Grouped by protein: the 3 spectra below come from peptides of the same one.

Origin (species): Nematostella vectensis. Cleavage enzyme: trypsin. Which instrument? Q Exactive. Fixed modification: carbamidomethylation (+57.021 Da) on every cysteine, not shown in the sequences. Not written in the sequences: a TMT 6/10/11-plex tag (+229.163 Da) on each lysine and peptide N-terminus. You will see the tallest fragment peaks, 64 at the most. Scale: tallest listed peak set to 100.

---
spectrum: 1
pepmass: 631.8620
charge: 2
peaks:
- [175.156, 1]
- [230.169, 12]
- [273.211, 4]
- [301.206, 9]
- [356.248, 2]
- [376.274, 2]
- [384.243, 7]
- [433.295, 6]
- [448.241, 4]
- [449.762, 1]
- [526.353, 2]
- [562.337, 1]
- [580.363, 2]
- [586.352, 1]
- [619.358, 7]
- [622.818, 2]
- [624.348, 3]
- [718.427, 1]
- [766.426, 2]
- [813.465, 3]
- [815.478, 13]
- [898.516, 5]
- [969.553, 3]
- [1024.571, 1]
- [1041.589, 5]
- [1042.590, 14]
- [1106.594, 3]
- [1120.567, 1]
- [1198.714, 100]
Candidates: {"AM[Oxidation]PVGEGK": 0.99}
Fragment matches: 230.169 tag ion, 273.211 a1, 301.206 b1, 376.274 y1, 384.243 b2-CH4SO, 433.295 y2, 448.241 b2, 562.337 y3, 580.363 b4-CH4SO, 619.358 y4, 718.427 y5, 766.426 b6-CH4SO, 815.478 y6, 898.516 y7-CH4SO

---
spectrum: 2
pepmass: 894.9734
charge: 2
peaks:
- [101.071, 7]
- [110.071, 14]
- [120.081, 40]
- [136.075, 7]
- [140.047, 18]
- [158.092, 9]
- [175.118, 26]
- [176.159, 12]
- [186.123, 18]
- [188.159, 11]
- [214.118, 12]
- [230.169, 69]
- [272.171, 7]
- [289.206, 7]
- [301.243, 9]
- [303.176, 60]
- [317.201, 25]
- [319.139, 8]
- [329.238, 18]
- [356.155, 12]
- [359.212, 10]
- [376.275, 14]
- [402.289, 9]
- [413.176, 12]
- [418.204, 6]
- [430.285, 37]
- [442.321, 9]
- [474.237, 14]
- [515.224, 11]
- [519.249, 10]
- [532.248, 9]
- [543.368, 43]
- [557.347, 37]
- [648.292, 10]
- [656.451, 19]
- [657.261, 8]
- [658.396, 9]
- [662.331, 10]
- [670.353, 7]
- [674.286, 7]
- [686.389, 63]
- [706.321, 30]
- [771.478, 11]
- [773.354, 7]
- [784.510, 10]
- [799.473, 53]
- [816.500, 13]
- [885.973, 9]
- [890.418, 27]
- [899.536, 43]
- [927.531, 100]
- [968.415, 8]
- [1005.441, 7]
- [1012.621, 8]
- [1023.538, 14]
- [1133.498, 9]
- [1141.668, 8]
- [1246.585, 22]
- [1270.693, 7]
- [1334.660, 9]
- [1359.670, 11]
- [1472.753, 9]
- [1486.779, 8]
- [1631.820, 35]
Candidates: {"VIDEIQPSGNGFNVA": 0.99}
Fragment matches: 101.071 Q immonium, 120.081 F immonium, 230.169 tag ion, 301.243 a1, 319.139 internal NGF, 329.238 b1, 356.155 internal PSGN, 413.176 internal PSGNG, 418.204 internal GFNV, 442.321 b2, 557.347 b3, 658.396 a4, 686.389 b4, 771.478 a5, 799.473 b5, 899.536 a6, 927.531 b6, 1486.779 b12

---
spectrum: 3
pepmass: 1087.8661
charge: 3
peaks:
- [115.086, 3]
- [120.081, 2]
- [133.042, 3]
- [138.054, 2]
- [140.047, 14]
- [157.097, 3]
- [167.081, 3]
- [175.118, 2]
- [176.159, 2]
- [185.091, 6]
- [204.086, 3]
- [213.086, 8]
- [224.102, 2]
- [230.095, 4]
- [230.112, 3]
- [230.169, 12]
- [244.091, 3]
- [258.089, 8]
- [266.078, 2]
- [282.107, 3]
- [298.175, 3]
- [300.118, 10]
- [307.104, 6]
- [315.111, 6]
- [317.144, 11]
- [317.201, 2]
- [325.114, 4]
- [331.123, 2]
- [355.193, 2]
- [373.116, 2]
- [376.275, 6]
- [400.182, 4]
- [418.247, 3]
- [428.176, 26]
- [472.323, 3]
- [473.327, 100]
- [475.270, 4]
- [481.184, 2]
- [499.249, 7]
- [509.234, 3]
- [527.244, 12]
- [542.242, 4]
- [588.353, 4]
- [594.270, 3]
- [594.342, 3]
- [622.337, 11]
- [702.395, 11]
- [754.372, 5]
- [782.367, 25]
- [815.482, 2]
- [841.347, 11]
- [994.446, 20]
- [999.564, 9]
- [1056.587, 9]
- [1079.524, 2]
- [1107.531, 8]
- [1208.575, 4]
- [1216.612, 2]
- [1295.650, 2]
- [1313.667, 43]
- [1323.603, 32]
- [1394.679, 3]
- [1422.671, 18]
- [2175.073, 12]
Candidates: {"STGFCPDITDVPSDQVPCGPSINDPK": 0.99}
Fragment matches: 120.081 F immonium, 133.042 C(cam) immonium, 157.097 internal PS-CO, 167.081 internal PS-H2O, 185.091 internal PS, 213.086 internal PD, 230.095 internal CP-CO, 230.169 tag ion, 244.091 internal DQ, 258.089 internal CP, 282.107 internal PSD-H2O, 298.175 internal PSI, 300.118 internal PSD, 315.111 internal PCG, 317.201 b1, 331.123 internal SDQ, 355.193 internal GPSI, 373.116 internal CPD, 376.275 y1, 418.247 b2, 428.176 internal PSDQ, 473.327 y2, 475.270 b3, 527.244 internal PSDQV, 542.242 internal PDITD, 588.353 y3, 594.342 a4, 622.337 b4, 702.395 y4, 754.372 a5, 782.367 b5, 815.482 y5, 994.446 b7, 999.564 y7, 1056.587 y8, 1107.531 b8, 1208.575 b9, 1216.612 y9, 1295.650 y10-H2O, 1313.667 y10, 1323.603 b10, 1394.679 a11, 1422.671 b11

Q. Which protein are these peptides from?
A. Uncharacterized protein (NEMVEDRAFT_v1g207976, A7S7G8).

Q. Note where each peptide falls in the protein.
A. STGFCPDITDVPSDQVPCGPSINDPK (308-333), AMPVGEGK (510-517), VIDEIQPSGNGFNVA (634-648).

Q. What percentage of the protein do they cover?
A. Together they cover 49 out of 801 residues (6%).